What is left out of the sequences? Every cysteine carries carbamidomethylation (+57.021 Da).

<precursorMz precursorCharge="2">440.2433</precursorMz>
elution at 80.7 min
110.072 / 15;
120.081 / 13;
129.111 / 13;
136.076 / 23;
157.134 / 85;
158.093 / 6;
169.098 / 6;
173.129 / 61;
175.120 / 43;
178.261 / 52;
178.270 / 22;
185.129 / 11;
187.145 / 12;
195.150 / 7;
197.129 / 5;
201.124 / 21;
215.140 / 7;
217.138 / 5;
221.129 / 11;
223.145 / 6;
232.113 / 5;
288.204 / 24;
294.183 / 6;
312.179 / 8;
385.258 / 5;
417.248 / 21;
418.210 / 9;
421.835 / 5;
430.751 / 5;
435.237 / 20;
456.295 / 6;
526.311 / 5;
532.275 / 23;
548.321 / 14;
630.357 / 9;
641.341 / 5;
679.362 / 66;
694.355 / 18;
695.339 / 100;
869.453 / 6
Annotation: imm(Y) (136.076), y1-NH3 (158.093), a2 (173.129), y1 (175.120), b2 (201.124), y3-NH3 (418.210), y3 (435.237), y4 (548.321), y5 (679.362)
Interpretation: TVMLPYR
P(correct): 99%
Close rivals: nothing close
PTMs: none
Formula: C40H66N10O10S
Theoretical neutral mass: 878.4684 Da
Explained intensity: 34%
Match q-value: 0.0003
Protein match: Glutamine-dependent NAD(+) synthetase (nadE, Q2K7N5)
Protein positions: 323-329
Protein's organism: Rhizobium etli
Residues the ladder does not order: T1-V2, P5-Y6

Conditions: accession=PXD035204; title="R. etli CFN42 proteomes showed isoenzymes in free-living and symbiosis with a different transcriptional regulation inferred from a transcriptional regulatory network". The material is from Rhizobium etli CFN 42. Conditions of this sample: strain: CFN42; material: bacteroids from root nodules; setting: symbiosis with Phaseolus vulgaris; time: 18 days post-inoculation. enzyme=trypsin. Instrument: LTQ (fragmentation by HCD).